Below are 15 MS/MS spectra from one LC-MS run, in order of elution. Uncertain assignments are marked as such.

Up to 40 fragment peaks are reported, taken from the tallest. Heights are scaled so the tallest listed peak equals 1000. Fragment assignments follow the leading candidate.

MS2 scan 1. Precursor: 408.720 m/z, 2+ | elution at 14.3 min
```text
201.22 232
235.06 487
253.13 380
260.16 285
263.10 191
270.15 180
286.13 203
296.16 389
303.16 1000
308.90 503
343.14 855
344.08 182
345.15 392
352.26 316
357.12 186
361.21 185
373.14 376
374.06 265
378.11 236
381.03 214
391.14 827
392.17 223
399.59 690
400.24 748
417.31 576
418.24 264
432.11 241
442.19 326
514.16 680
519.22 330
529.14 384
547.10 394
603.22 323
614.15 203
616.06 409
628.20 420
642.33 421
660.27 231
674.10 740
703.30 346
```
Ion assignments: 303.16 y(3) +GAR, 547.10 y(5) +ED, 703.30 y(6) +R, 352.26 y(6)^2+, 270.15 b(2) +LR, 514.16 b(4) +ED, 642.33 b(6) +GA, 253.13 b(2)-NH3, 381.03 b(3)-H2O, 286.13 y(3)-NH3 or b(5)^2+, 399.59 p-H2O^2+
ID: LREDGAR (high, 99%)

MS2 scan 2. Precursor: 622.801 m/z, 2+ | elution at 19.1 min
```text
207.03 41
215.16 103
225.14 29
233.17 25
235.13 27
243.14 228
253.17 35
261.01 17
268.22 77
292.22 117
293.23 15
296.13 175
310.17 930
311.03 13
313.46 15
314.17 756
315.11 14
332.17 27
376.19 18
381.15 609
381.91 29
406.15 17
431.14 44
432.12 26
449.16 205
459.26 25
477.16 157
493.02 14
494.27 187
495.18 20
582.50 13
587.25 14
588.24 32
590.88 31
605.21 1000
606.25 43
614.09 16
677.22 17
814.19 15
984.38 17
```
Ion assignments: 477.16 y(5), 332.17 b(3) +M(ox)IA, 431.14 b(4) +V, 459.26 y(5)-H2O, 588.24 y(6)-H2O, 243.14 b(2)-H2O, 314.17 b(3)-H2O, 233.17 a(2)
ID: M(ox)IAVHAEDASGK (high, 99%)

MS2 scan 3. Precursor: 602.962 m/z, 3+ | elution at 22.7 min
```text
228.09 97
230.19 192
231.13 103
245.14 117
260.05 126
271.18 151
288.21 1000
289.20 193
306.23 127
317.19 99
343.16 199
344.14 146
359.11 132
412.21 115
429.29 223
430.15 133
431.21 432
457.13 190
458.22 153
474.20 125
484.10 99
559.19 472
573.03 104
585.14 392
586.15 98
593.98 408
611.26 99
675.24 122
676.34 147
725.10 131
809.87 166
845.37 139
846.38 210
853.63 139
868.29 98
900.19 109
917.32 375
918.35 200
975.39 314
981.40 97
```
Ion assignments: 474.20 y(4), 611.26 y(5) +H, 306.23 y(5)^2+, 868.29 y(7) +EQ, 981.40 y(8) +I, 725.10 y(12)^2+, 809.87 y(14)^2+ +GL, 853.63 y(15)^2+ +S, 359.11 b(4), 271.18 y(2)-H2O, 457.13 y(4)-NH3, 228.09 b(3)-H2O
ID: TSGLC(cam)AHVIEQHANNR (high, 99%)

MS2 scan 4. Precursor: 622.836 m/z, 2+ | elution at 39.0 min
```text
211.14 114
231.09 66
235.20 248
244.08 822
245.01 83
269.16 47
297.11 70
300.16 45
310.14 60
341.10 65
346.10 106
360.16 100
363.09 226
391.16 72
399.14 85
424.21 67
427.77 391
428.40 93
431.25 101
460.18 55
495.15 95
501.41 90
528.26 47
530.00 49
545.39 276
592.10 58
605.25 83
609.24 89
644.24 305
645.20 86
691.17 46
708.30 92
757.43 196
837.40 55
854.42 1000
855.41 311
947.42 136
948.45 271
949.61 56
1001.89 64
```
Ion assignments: 360.16 y(3) +NVK, 431.25 y(4) +A, 545.39 y(5) +N, 644.24 y(6) +V, 757.43 y(7) +I, 854.42 y(8) +P, 427.77 y(8)^2+, 501.41 y(9)^2+ +F, 244.08 b(3) +GAD, 391.16 b(4) +F, 528.26 y(5)-NH3, 837.40 y(8)-NH3, 363.09 a(4), 460.18 a(5), 645.20 y(6) isotope, 855.41 y(8) isotope
ID: GADFPIVNANVK (high, 99%)

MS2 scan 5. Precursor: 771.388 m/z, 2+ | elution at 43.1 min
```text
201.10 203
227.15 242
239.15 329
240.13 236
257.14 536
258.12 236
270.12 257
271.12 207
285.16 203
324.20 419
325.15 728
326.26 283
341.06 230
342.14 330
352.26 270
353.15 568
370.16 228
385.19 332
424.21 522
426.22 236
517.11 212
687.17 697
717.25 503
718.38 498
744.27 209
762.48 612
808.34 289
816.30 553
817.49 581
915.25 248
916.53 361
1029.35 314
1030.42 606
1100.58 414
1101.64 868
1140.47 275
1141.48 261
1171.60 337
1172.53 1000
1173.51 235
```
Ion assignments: 385.19 y(3) +PLR, 808.34 y(6) +FM(ox)E, 227.15 b(2) +LI, 342.14 b(3) +D, 270.12 y(2)-H2O, 324.20 b(3)-H2O, 426.22 b(4)-NH3, 1140.47 b(9)-NH3, 762.48 p-H2O^2+
ID: LIDTYQFM(ox)EPLR (fairly high, 90%)

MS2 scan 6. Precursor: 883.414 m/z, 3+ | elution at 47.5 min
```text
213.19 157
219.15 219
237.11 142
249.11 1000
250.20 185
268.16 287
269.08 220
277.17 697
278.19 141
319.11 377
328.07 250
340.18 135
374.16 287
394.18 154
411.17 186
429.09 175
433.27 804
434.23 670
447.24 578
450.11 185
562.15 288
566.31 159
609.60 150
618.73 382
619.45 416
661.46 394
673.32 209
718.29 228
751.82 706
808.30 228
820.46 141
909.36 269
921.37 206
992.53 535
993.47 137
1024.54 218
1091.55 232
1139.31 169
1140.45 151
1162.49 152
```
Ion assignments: 447.24 y(4), 562.15 y(5) +D, 661.46 y(6) +V, 808.30 y(7) +F, 909.36 y(8) +T, 1024.54 y(9) +D, 1139.31 y(10) +D, 618.73 y(11)^2+ +P, 277.17 b(2) +LY, 921.37 b(17)^2+, 249.11 a(2), 566.31 a(5), 1140.45 y(10) isotope
ID: LYMSVDM(ox)EGISGLPDDTFVDSGKR (low, 60%); LYM(ox)SVDMEGISGLPDDTFVDSGKR (very low, 25%)
Positional isomers that this scan does not fully resolve.

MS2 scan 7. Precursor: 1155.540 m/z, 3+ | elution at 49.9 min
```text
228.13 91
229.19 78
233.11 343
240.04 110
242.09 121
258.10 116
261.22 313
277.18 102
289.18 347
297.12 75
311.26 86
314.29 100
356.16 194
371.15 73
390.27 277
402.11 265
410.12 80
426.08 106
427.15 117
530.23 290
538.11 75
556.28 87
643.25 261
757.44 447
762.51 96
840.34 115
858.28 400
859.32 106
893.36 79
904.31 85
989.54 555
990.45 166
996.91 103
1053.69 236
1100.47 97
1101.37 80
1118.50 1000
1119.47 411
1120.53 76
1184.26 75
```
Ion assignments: 289.18 y(2) +NR, 402.11 y(3) +I, 530.23 y(4) +Q, 643.25 y(5) +L, 757.44 y(6) +N, 858.28 y(7) +T, 989.54 y(8) +M, 1118.50 y(9) +E, 893.36 y(15)^2+, 261.22 b(2) +LF, 390.27 b(3) +E, 277.18 b(4)^2+ +Y, 904.31 b(15)^2+, 996.91 b(17)^2+ +AN, 1053.69 b(18)^2+ +L, 1100.47 y(9)-H2O, 233.11 a(2), 840.34 b(14)^2+ or a(7), 859.32 y(7) isotope, 990.45 y(8) isotope, 1101.37 y(9)-H2O isotope, 1119.47 y(9) isotope
ID: LFEYEGEDHSDEVEQANLQIEMTNLQINR (high, 99%)

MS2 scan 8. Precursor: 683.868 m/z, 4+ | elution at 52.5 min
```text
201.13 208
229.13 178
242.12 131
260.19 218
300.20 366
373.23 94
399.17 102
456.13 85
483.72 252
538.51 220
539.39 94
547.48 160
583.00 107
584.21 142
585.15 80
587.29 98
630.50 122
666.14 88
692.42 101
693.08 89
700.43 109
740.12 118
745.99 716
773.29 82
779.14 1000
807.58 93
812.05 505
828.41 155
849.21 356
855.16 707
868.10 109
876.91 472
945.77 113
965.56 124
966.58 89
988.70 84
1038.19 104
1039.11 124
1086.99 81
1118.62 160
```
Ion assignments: 260.19 y(2) +IK, 373.23 y(3) +L, 587.29 y(5) +TI, 700.43 y(6) +I, 965.56 y(8) +HQ, 547.48 y(9)^2+ +Q, 876.91 y(15)^2+, 630.50 y(16)^3+ +H, 1038.19 y(18)^2+ +GE, 692.42 y(18)^3+, 745.99 y(19)^3+ +C(cam), 812.05 y(21)^3+ +VV, 855.16 y(22)^3+ +E, 300.20 b(3) +GIE, 399.17 b(4) +V, 242.12 y(2)-H2O, 828.41 y(7) or y(14)^2+, 966.58 y(8) isotope
ID: GIEVVC(cam)GEHPVSLFDQHQITILIK (high, 99%)

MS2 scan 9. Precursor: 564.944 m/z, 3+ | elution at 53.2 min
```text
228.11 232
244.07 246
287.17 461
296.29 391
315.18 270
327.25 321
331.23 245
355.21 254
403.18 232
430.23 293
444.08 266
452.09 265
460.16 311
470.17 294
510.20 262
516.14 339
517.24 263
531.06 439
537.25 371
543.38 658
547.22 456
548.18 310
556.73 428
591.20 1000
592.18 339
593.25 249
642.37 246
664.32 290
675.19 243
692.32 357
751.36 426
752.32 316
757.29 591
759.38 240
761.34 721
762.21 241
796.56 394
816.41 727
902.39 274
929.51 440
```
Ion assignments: 591.20 y(5), 296.29 y(5)^2+, 761.34 y(7) +GL, 537.25 y(10)^2+ +VVL, 592.18 y(5) isotope, 762.21 y(7) isotope
ID: MTGSEDVVLGLPMMGR (low, 60%)

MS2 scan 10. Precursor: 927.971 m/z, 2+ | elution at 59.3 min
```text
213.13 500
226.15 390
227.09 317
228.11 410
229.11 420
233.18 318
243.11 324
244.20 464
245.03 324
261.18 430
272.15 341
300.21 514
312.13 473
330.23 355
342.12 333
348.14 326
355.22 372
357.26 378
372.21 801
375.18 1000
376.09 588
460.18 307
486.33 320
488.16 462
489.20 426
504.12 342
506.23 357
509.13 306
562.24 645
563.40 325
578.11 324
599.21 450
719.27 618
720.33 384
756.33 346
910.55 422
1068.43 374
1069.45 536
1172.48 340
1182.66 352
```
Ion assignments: 372.21 y(3) +PQK, 509.13 y(4) +H, 719.27 y(6) +PL, 1068.43 y(9) +YAD, 375.18 b(3) +MGW, 488.16 b(4) +L
ID: MGWLWLYADPLHPQK (fairly high, 85%)

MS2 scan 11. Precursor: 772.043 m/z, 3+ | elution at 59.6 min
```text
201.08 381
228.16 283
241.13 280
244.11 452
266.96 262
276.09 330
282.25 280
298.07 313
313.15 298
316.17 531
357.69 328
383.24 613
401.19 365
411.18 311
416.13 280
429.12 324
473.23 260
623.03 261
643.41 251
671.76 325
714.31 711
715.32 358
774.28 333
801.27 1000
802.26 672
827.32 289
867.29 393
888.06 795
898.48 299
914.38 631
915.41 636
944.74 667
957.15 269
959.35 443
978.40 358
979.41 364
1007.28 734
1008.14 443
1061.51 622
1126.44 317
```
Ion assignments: 714.31 y(6), 357.69 y(6)^2+, 801.27 y(7) +S, 401.19 y(7)^2+, 914.38 y(8) +I, 774.28 y(13)^2+, 978.40 b(8), 715.32 y(6) isotope, 802.26 y(7) isotope
ID: DM(ox)DKFDPLFFQISPLEAER (fairly high, 90%)

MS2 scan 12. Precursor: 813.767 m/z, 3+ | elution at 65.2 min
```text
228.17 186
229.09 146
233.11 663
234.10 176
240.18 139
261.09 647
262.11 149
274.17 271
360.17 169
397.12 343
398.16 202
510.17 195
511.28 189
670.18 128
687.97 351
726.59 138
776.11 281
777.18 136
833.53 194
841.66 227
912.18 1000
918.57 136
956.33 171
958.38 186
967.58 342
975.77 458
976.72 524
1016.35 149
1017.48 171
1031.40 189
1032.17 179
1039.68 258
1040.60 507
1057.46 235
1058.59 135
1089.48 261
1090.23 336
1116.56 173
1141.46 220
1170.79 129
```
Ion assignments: 274.17 y(2) +VR, 956.33 y(8), 1141.46 y(10) +GK, 1040.60 y(19)^2+, 1090.23 y(20)^2+ +V, 261.09 b(2) +FI, 360.17 b(3) +V, 958.38 b(9), 1057.46 b(10) +V, 1170.79 b(11) +I, 233.11 a(2), 1017.48 b(19)-NH3^2+ or b(19)-H2O^2+, 1058.59 b(10) isotope
ID: FIVSGHGIFVIQGKDGTFFDVR (fairly high, 90%)

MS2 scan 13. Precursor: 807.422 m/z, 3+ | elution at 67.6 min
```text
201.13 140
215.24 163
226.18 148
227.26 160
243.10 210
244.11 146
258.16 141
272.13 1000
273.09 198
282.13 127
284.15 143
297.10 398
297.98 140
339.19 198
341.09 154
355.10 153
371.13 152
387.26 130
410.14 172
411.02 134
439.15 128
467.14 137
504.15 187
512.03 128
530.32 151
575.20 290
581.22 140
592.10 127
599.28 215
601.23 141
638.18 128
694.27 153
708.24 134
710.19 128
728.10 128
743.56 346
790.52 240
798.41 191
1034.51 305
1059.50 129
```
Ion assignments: 387.26 y(3) +DPR, 599.28 y(5) +VI, 798.41 y(14)^2+, 371.13 b(4), 581.22 y(5)-H2O, 467.14 b(5)-H2O, 638.18 b(7)-NH3, 272.13 y(2) or b(3), 694.27 b(8)-H2O or y(6)-H2O
ID: GDVVNGLGIGSFYAETQLVIDPR (low, 60%)

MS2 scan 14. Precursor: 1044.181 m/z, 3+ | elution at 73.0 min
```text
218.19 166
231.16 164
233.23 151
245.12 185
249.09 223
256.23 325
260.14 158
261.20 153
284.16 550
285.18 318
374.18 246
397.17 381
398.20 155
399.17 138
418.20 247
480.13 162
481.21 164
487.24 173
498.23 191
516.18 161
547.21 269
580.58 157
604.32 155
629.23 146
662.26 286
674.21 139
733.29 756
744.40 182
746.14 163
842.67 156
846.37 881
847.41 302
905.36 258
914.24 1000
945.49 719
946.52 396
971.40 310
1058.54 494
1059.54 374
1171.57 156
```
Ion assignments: 218.19 y(2) +AK, 418.20 y(4) +SL, 547.21 y(5) +E, 662.26 y(6) +D, 733.29 y(7) +A, 846.37 y(8) +I, 945.49 y(9) +V, 1058.54 y(10) +L, 1171.57 y(11) +L, 971.40 b(17)-H2O^2+, 249.09 a(2), 847.41 y(8) isotope, 946.52 y(9) isotope, 1059.54 y(10) isotope
ID: EFDEGTFRQDLSQFGDSLLVIADESLAK (fairly high, 90%)

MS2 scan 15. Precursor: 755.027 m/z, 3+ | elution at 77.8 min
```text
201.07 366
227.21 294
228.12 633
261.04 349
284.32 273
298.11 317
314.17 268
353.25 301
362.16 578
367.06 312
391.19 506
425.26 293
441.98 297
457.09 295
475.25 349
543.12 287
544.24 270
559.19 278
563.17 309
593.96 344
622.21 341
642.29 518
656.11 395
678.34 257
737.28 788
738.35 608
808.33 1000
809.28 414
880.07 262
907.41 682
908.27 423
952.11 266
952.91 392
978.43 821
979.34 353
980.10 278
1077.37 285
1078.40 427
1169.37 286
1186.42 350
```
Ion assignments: 261.04 y(2) +NK, 362.16 y(3) +T, 475.25 y(4) +L, 622.21 y(5) +F, 737.28 y(6) +D, 808.33 y(7) +A, 907.41 y(8) +V, 978.43 y(9) +A, 1077.37 y(10) +V, 656.11 y(12)^2+ +YA, 228.12 b(2) +NL, 391.19 b(3) +Y, 563.17 b(5) +GD, 1186.42 b(10), 593.96 b(10)^2+, 1169.37 b(10)-NH3, 809.28 y(7) isotope, 908.27 y(8) isotope, 979.34 y(9) isotope
ID: NLYGDMEEYAVAVADFLTNK (high, 99%)

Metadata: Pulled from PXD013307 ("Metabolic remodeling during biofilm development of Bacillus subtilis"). Organism(s): Bacillus subtilis subsp. subtilis NCIB 3610 = ATCC 6051 = DSM 10. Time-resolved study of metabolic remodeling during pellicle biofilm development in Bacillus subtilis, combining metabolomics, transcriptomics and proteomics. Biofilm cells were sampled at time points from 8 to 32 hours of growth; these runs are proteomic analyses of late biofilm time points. Sample details: strain: NCIB 3610; material: pellicle biofilm cells; time: 28 h. Peptides were generated by digestion with trypsin. Fragmentation | HCD. Fragment m/z values are accurate only to about 0.5.